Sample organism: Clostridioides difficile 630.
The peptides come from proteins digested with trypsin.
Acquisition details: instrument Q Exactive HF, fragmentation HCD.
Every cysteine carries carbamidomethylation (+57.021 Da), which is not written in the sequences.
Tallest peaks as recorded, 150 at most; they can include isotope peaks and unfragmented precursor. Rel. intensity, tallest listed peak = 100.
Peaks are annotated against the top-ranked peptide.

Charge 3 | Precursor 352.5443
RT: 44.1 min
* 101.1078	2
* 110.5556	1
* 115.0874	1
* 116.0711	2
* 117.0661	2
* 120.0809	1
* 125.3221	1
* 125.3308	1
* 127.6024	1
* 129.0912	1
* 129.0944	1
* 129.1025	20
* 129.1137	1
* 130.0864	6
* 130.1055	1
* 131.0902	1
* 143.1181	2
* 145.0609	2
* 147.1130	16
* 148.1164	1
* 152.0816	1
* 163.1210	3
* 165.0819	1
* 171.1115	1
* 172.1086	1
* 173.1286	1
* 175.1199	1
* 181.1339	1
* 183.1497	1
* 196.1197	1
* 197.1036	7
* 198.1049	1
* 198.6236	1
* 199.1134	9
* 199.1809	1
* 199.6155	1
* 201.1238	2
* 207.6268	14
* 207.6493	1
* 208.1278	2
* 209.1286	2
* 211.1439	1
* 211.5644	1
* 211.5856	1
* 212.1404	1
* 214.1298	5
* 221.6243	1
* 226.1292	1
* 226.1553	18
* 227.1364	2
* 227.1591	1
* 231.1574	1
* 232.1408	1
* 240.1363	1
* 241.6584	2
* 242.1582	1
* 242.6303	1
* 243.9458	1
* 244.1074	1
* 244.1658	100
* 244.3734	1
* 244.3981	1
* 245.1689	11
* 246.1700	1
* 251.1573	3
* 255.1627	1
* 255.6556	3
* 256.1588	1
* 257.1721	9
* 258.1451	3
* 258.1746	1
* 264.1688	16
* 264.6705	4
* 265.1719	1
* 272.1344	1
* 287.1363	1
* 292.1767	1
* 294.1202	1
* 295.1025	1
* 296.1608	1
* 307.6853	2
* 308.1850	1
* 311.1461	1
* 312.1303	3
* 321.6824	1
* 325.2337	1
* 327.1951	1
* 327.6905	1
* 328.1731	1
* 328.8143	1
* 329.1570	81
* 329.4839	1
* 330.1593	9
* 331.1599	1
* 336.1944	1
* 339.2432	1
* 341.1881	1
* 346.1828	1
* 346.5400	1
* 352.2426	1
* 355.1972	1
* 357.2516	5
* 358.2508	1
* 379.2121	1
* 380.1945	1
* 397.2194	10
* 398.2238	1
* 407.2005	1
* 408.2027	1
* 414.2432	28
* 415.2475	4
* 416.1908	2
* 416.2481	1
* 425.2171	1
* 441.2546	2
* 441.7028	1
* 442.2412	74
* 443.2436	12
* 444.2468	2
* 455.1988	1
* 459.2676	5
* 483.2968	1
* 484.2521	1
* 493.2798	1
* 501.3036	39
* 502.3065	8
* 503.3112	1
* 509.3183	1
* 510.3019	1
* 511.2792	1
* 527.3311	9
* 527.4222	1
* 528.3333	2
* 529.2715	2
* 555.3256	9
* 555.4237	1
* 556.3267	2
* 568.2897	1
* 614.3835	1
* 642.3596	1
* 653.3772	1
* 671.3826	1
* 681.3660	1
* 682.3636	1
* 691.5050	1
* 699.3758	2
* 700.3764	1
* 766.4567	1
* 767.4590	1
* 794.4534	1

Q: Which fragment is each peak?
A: 147.11 y1 +K, 244.17 y2 +P, 357.25 y3 +L, 501.30 y5 +SG, 251.16 y5^2+, 614.38 y6 +I, 214.13 b2 +GR, 329.16 b3 +D, 165.08 b3^2+, 442.24 b4 +L, 221.62 b4^2+, 555.33 b5 +I, 642.36 b6 +S, 321.68 b6^2+, 699.38 b7 +G, 129.10 y1-H2O, 130.09 y1-NH3, 226.16 y2-H2O, 227.14 y2-NH3, 483.30 y5-H2O, 196.12 b2-H2O, 197.10 b2-NH3, 311.15 b3-H2O, 312.13 b3-NH3, 425.22 b4-NH3, 681.37 b7-H2O, 341.19 b7-H2O^2+, 794.45 b8-H2O, 414.24 a4, 527.33 a5, 671.38 a7, 346.54 parent-H2O^3+, 117.07 internal SG-CO, 143.12 internal GL-CO, 145.06 internal SG, 171.11 internal GL, 173.13 internal IS-CO, 183.15 internal LP-CO, 201.12 internal IS, 211.14 internal LP, 240.14 internal ISG-H2O, 258.15 internal ISG, 272.13 internal RD, 355.20 internal SGLP, 101.11 K immonium, 129.11 R immonium, 130.11 y1-H2O isotope, 131.09 y1-NH3 isotope, 148.12 y1 isotope, 198.10 b2-NH3 isotope, 227.16 y2-H2O isotope, 245.17 y2 isotope, 246.17 y2 2nd isotope, 330.16 b3 isotope, 331.16 b3 2nd isotope, 415.25 a4 isotope, 416.25 a4 2nd isotope, 443.24 b4 isotope, 444.25 b4 2nd isotope, 502.31 y5 isotope, 503.31 y5 2nd isotope, 528.33 a5 isotope, 556.33 b5 isotope, 682.36 b7-H2O isotope, 700.38 b7 isotope

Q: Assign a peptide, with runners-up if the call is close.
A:
1. GRDLISGLPK (99%)

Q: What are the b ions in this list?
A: b2, b3, b4, b5, b6 and b7.

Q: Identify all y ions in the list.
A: y1, y2, y3, y5 and y6.

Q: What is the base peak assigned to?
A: At m/z 244.1658 the ion is y2, which denotes the last 2 residues (PK), charge 1+.

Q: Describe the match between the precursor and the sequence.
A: The deviation from the calculated m/z of 352.5451 is -2.3 ppm.